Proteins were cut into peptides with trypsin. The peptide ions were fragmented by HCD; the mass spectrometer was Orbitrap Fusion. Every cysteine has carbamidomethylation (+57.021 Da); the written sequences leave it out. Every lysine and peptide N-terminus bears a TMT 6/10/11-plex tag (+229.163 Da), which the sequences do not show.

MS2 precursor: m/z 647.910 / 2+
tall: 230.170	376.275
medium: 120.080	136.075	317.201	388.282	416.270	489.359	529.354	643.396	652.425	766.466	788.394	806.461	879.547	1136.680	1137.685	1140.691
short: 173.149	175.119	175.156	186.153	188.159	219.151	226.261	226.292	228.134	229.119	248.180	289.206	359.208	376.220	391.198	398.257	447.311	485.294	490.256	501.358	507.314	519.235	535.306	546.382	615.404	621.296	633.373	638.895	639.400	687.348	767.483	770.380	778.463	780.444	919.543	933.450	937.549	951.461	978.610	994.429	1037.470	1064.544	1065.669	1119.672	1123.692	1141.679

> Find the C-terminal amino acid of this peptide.
Lysine, i.e. K.

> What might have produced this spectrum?
SVLNYLK, 99%

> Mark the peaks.
136.08 = immonium Y; 228.13 = internal LN; 230.17 = cleaved tag; 289.21 = a1; 317.20 = b1; 376.28 = y1; 391.20 = internal LNY; 398.26 = b2-H2O; 416.27 = b2; 489.36 = y2; 501.36 = a3; 529.35 = b3; 615.40 = a4; 639.40 = precursor-NH3++; 643.40 = b4; 652.43 = y3; 766.47 = y4; 778.46 = a5; 806.46 = b5; 879.55 = y5; 919.54 = b6; 978.61 = y6

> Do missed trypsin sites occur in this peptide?
Zero.

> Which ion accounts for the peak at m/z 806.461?
The peak at m/z 806.461 is assigned to b5, which represents the first 5 residues (SVLNY), charge 1+.

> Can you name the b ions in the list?
b1, b2, b3, b4, b5 and b6.

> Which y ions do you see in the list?
y1, y2, y3, y4, y5 and y6.